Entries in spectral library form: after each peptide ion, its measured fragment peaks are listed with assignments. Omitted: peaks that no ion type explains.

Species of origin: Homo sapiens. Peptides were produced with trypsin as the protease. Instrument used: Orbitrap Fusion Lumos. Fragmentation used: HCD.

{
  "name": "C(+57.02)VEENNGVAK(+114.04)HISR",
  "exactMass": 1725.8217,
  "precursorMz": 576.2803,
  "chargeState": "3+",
  "mz_values": [175.118,232.111,260.106,262.151,375.233,491.286,512.295,548.309,661.337,669.847,725.366,734.367,754.430,825.468,981.556],
  "intensity_values": [588,10000,1759,1655,1136,798,2395,913,783,1190,2681,3245,1404,5483,1465],
  "ann": ["y1","a2","b2","y2","y3","y8++","y4","y9++","y11-NH3++","y11++","y12-H2O++","y12++","y5","y6","y8"]
}
Confidence: confident